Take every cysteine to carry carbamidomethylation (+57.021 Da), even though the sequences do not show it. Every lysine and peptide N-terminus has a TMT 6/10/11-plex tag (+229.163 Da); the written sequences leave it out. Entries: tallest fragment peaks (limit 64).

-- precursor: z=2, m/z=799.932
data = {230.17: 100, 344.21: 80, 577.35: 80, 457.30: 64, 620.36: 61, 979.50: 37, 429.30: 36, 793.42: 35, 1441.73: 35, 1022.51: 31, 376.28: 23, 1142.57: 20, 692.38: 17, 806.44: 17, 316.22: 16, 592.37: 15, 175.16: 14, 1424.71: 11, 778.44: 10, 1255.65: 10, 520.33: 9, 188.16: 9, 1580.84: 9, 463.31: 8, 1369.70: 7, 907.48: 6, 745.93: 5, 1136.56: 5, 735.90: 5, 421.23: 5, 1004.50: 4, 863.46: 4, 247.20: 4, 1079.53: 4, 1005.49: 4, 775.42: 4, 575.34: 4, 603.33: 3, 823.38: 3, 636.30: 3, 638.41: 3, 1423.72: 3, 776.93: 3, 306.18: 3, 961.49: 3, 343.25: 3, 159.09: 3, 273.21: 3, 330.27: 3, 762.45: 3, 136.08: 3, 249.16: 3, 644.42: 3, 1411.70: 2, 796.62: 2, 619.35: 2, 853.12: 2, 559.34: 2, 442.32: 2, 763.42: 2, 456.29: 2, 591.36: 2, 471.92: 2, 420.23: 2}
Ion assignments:
y1 +K: 376.28
y2 +S: 463.31
y3 +G: 520.33
y4 +G: 577.35
y5 +D: 692.38
y6 +T: 793.42
y7 +W: 979.50
y8 +Y: 1142.57
y9 +L: 1255.65
b1 +N: 344.21
b2 +L: 457.30
b3 +Y: 620.36
b4 +W: 806.44
b5 +T: 907.48
b6 +D: 1022.51
b7 +G: 1079.53
b8 +G: 1136.56
y4-H2O: 559.34
y6-H2O: 775.42
y7-H2O: 961.49
b3-NH3: 603.33
b6-H2O: 1004.50
b6-NH3: 1005.49
a1: 316.22
a2: 429.30
a3: 592.37
a4: 778.44
Imm-Y: 136.08
Imm-W: 159.09
intact tag: 230.17
What it could be:
1) NLYWTDGGSK, probability 99%
Modifications: only the fixed ones; Monoisotopic mass: 1597.8506 Da; Matched intensity: 81%; Backbone bonds with an ion: 9 of 9; Protein: Low-density lipoprotein receptor-related protein 2 (Lrp2, A2ARV4); Precursor neutral mass: 1597.849 Da; Order not fixed by the main ion series: none

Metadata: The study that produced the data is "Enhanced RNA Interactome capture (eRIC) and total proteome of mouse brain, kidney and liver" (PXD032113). This sample is of Mus musculus origin. Ex vivo enhanced RNA interactome capture (eRIC) was used to define the RNA-bound proteomes of mouse brain, kidney and liver, comparing UV-crosslinked organ cryosections with non-crosslinked controls and with the total proteome input. The sample: strain: C57BL/6J; genotype: wild type. Proteolysis was carried out with trypsin. Run on Orbitrap Fusion Lumos.